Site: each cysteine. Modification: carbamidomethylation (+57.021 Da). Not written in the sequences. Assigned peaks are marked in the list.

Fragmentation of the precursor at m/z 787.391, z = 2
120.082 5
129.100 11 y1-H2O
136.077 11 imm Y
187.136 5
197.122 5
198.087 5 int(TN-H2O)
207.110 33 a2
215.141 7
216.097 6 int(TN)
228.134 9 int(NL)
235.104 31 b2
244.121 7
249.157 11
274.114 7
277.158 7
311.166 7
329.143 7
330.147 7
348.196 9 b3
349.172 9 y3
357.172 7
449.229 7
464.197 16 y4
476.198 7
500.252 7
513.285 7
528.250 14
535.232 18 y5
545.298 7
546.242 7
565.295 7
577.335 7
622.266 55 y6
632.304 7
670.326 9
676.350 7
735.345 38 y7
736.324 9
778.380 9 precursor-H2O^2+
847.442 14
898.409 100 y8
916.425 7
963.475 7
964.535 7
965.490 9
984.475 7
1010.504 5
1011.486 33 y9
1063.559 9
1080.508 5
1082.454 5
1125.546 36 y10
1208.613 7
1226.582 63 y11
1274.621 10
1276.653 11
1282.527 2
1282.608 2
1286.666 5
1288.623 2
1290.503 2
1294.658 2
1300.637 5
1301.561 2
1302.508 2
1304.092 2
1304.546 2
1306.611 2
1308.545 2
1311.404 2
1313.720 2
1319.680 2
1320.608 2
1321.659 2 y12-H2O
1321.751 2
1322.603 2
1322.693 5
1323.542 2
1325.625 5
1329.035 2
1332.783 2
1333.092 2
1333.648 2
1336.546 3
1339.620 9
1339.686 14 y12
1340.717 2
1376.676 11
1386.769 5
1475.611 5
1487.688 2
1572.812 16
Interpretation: AYLTNLYLSADSDK (prob. 0.99)
Elemental formula: C70H108N16O25; Cleavages seen: 10 of 13; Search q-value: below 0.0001; Measured neutral mass: 1572.767 Da; Order taken from the database: A1-Y2, S12-K14

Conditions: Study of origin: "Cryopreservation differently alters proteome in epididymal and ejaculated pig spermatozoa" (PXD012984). The sample comes from Sus scrofa domesticus. The proteins were cleaved with trypsin. Which instrument? TripleTOF 5600.